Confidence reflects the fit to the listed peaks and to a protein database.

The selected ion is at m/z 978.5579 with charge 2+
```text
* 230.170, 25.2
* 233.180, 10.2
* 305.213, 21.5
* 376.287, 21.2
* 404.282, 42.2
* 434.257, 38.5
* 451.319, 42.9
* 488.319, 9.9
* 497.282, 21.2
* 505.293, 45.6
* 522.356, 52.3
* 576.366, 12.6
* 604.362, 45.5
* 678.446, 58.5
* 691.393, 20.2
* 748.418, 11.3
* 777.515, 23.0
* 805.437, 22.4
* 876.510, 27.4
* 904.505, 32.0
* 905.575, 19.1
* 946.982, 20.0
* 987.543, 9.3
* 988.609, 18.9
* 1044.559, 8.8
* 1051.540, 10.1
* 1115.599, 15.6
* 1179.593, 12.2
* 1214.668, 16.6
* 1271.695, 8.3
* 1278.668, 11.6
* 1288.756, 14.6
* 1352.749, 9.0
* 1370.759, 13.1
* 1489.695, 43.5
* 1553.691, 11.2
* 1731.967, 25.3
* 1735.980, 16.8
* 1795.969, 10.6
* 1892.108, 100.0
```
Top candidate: (+304.21)-EAVSGGVM(+15.99)GAVGVAK(+304.21) (0.99)
Mods: a TMTpro tag on the N-terminus, oxidation on M8 and a TMTpro tag on K15
Mass error: +0.3 ppm
Intensity explained: 63%
Bonds covered: 12 of 14
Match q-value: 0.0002
From protein: Perilipin-4 (Plin4, O88492)
Position in protein: 132-146
Protein's organism: Mus musculus
Ion assignments: 451.32 y(1)+; 522.36 y(2)+; 678.45 y(4)+; 777.52 y(5)+; 905.58 y(7)+; 1352.75 y(12)+; 434.26 b(1)+; 505.29 b(2)+; 604.36 b(3)+; 691.39 b(4)+; 748.42 b(5)+; 805.44 b(6)+; 904.51 b(7)+; 1051.54 b(8)+; 1179.59 b(10)+; 1278.67 b(11)+; 988.61 y(8)-CH4SO+; 1288.76 y(12)-CH4SO+; 987.54 b(8)-CH4SO+; 1044.56 b(9)-CH4SO+; 1115.60 b(10)-CH4SO+; 1214.67 b(11)-CH4SO+; 1271.70 b(12)-CH4SO+; 1370.76 b(13)-CH4SO+; 576.37 a(3)+; 876.51 a(7)+; 305.21 tag ion

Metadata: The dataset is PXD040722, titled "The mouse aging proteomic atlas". The sample derives from Mus musculus. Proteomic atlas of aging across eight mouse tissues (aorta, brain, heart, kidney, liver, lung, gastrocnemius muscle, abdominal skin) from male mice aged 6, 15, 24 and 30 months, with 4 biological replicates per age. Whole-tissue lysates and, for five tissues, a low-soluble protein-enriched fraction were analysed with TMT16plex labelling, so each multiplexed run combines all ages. Recorded for this sample: strain: C57BL/6J; genotype: wild type; mixed in run: ages 6, 15, 24 and 30 months. Digestion: trypsin. Run on Orbitrap Fusion Lumos.